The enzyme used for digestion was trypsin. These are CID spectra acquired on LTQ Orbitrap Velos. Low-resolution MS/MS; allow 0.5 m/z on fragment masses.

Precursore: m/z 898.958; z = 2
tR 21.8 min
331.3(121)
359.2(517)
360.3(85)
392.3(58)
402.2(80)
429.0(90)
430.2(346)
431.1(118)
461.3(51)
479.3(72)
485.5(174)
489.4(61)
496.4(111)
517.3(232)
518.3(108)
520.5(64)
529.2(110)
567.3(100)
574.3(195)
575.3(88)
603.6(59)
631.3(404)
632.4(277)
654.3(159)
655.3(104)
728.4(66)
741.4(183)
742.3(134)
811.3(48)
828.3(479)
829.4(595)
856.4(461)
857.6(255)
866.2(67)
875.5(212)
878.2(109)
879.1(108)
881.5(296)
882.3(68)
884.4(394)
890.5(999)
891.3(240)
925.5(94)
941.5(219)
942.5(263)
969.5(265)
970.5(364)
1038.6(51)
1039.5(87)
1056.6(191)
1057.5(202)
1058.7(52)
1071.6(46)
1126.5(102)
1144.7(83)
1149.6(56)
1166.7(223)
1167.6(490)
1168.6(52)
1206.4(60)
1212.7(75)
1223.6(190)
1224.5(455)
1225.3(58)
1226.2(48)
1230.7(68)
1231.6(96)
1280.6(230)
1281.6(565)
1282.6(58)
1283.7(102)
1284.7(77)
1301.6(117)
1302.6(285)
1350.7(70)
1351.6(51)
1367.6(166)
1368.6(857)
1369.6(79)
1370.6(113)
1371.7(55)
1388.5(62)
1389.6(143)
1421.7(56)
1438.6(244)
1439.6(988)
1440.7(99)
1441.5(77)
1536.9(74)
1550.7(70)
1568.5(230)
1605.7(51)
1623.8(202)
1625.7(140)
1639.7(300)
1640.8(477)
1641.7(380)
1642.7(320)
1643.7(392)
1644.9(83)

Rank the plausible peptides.
(tmt)-EASGGPQLSSSASFSR
Confidence in the match: secure
Alternative assignments: -

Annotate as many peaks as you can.
m/z 331.3: a1
m/z 359.2: b1
m/z 360.3: b1 isotope
m/z 392.3: y3-NH3
m/z 402.2: a2
m/z 430.2: b2
m/z 431.1: b2 isotope
m/z 479.3: y4-NH3
m/z 489.4: a3
m/z 496.4: y4
m/z 517.3: b3
m/z 518.3: b3 isotope
m/z 567.3: y5
m/z 574.3: b4
m/z 575.3: b4 isotope
m/z 631.3: b5
m/z 654.3: y6
m/z 728.4: b6
m/z 741.4: y7
m/z 811.3: y8-NH3
m/z 828.3: y8
m/z 856.4: b7
m/z 857.6: b7 isotope
m/z 941.5: y9
m/z 969.5: b8
m/z 1038.6: b9-H2O
m/z 1039.5: b9-NH3
m/z 1056.6: b9
m/z 1126.5: b10-NH3
m/z 1149.6: y11-NH3
m/z 1166.7: y11
m/z 1212.7: b11-H2O
m/z 1223.6: y12
m/z 1230.7: b11
m/z 1280.6: y13
m/z 1283.7: b12-H2O
m/z 1301.6: b12
m/z 1350.7: y14-NH3
m/z 1351.6: y14-NH3 isotope
m/z 1367.6: y14
m/z 1370.6: b13-H2O
m/z 1388.5: b13
m/z 1421.7: y15-NH3
m/z 1438.6: y15
m/z 1605.7: b15-NH3

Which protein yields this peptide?
Phosphatidylglycerophosphatase and protein-tyrosine phosphatase 1 (Ptpmt1, Q3U926), residues 23 to 38.

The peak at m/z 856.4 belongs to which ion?
That's b7 at m/z 856.4, in other words the first 7 residues (EASGGPQ), charge 1+.

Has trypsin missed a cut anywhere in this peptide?
None.

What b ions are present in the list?
b1, b2, b3, b4, b5, b6, b7, b8, b9, b11, b12 and b13.